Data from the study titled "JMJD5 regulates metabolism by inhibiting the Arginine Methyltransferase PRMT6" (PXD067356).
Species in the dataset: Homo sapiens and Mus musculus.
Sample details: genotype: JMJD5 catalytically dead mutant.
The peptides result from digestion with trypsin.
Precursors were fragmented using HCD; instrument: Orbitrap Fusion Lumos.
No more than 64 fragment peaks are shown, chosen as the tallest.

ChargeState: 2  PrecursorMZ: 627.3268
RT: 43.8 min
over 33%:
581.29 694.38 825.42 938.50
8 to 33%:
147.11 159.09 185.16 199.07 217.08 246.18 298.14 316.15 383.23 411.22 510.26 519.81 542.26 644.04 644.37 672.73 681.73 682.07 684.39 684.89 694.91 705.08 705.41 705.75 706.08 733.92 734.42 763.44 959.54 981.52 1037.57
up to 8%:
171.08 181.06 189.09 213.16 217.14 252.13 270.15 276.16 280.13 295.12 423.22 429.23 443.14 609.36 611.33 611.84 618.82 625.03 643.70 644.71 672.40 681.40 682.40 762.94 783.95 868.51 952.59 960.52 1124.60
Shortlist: {"ESVLMLASFEK": "99%"}
Modifications: none | Precursor mass error: +1.4 ppm | Bonds covered: 10 of 10 | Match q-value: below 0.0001 | Order not shown by the fragments: none
Assigned peaks:
147.11 → y1
276.16 → y2
423.22 → y3
510.26 → y4
581.29 → y5
694.38 → y6
825.42 → y7
938.50 → y8
1037.57 → y9
1124.60 → y10
217.08 → b2
316.15 → b3
429.23 → b4
199.07 → b2-H2O
298.14 → b3-H2O
411.22 → b4-H2O
542.26 → b5-H2O
189.09 → a2
618.82 → precursor-NH3++
185.16 → internal-VL-CO
213.16 → internal-VL